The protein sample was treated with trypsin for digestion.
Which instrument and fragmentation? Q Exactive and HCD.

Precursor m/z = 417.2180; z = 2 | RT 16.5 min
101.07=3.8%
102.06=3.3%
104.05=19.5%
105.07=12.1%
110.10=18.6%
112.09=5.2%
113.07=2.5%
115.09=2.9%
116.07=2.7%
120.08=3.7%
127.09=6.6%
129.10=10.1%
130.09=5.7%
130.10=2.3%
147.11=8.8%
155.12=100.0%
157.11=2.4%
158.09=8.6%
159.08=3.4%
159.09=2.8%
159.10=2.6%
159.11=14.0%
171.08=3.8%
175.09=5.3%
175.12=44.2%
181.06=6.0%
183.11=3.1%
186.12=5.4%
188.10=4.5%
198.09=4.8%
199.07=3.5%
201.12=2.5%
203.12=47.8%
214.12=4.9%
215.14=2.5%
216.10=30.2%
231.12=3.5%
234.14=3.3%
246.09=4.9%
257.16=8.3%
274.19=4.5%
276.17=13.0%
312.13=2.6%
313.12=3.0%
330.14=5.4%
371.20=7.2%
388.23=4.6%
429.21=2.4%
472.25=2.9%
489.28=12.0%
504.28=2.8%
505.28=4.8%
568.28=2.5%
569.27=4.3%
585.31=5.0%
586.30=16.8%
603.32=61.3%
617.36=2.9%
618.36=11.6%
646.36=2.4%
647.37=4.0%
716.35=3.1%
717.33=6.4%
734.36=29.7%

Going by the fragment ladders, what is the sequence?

With a charge of 2+, the precursor at m/z 417.2180 amounts to 832.421 Da as a neutral molecule.

The y series goes from the C-terminus, and its starting value is water plus a proton (19.018):
y1 175.12: +156.10 = R
y2 274.19: +99.07 = V
y3 388.23: +114.04 = N
y4 489.28: +101.05 = T
y5 603.32: +114.04 = N
y6 734.36: +131.04 = M
Final y -> MH+: 99.07 = V

VMNTNVR, calculated mass 832.423 Da, is the peptide that was matched.

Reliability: 99%
Labelled peaks: y5 (603.32); a2 (203.12); y1 (175.12); int. NT (216.10); y6 (734.36); imm. M (104.05); y5-NH3 (586.30); y4 (489.28); y1-NH3 (158.09); y2-NH3 (257.16); y3-NH3 (371.20); y6-NH3 (717.33); int. NV-CO (186.12); int. NTN (330.14); imm. R-NH3 (112.09); y5-H2O (585.31); int. NV (214.12); int. MN (246.09); int. NT-H2O (198.09); y3 (388.23); y2 (274.19); int. NT-CO (188.10); b2 (231.12); y6-H2O (716.35); y4-NH3 (472.25); y1-NH3 13C (159.09); int. NTN-H2O (312.13); int. NTNV (429.21); y1-H2O (157.11)